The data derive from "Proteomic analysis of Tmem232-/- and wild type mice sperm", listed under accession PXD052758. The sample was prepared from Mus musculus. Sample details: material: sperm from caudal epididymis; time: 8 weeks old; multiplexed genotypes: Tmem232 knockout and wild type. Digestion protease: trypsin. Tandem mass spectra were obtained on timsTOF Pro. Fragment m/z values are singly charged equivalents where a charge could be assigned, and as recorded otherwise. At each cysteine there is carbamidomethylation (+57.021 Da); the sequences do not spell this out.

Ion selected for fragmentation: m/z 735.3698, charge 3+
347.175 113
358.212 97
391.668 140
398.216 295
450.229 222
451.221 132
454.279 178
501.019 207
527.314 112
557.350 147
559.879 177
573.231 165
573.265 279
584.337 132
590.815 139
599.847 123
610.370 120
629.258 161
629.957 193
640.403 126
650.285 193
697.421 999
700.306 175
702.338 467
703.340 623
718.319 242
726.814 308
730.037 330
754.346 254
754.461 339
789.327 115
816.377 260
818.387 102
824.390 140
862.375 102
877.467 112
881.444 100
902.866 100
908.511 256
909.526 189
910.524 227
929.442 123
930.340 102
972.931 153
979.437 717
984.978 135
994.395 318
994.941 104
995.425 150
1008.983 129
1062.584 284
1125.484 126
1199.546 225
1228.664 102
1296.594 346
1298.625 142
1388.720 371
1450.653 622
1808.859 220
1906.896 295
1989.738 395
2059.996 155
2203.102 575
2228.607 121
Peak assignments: 702.338: y6, 816.377: y7, 979.437: y8, 1199.546: y10, 1296.594: y11, 1450.653: y13, 754.346: y14++, 1808.859: y17, 584.337: b6, 697.421: b7, 754.461: b8, 908.511: b10, 1062.584: b12, 1388.720: b14, 358.212: y3-H2O, 1125.484: y9-NH3, 1008.983: y19-NH3++
Proposed peptides:
  GLKPTSIGPGPGYYNPNDQTK [0.99]
Chemical formula: C98H150N26O32
Precursor mass error: -1.5 ppm
Explained intensity: 39%
Bonds covered: 10 of 20
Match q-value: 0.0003
Precursor neutral mass: 2203.088 Da